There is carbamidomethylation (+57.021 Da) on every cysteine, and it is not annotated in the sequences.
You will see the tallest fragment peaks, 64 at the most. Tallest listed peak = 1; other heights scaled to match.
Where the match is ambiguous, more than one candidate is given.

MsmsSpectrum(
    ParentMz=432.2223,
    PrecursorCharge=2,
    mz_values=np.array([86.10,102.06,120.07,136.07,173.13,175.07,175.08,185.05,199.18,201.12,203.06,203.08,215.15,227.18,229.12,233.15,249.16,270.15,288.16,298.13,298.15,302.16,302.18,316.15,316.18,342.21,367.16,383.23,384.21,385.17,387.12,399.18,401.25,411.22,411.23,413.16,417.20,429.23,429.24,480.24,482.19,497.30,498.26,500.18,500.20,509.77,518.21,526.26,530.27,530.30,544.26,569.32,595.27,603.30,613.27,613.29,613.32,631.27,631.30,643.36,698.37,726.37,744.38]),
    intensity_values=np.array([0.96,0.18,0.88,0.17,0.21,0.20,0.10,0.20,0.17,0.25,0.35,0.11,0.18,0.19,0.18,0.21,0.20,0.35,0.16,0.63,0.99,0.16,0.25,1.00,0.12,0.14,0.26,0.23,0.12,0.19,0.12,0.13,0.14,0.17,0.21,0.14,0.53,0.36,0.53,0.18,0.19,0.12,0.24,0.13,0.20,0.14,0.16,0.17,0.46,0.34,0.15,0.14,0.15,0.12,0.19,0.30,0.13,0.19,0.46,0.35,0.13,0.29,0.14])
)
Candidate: DSLIDSLT
Assignment confidence: firm, 99%
Could also be: none
Modified residues: none; Formula: C36H62N8O16; Mass error: +1.9 ppm; Cleavages seen: 6 of 7; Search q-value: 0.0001; Protein match: Eukaryotic translation initiation factor 6 (EIF6, P56537); Residues whose order the peaks leave open: D1-S2
Matched peaks: y(1) (120.07) | y(2) (233.15) | b(2) (203.06) | b(3) (316.15) | b(4) (429.24) | b(5) (544.26) | b(6) (631.30) | b(7) (744.38) | y(1)-18 (102.06) | y(4)-18 (417.20) | y(5)-18 (530.27) | y(6)-18 (643.36) | b(2)-18 (185.05) | b(4)-18 (411.22) | b(5)-18 (526.26) | b(6)-18 (613.29) | b(7)-18 (726.37) | a(2) (175.07) | a(6) (603.30) | internal SL-28 (173.13) | internal LI-28 (199.18) | internal SL (201.12) | internal LI (227.18) | imm(L/I) (86.10)

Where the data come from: Source organism: Homo sapiens. Tryptic peptides from 4 µg cell lysate, injected onto 2 m monolithic silica C18 capillary column (100 µm i.d.), 8 h gradient at 500 nL/min, TripleTOF 5600. Sample conditions: material: induced pluripotent stem cells; strain: 32R1-P32. Digest: trypsin. Instrument = TripleTOF 5600.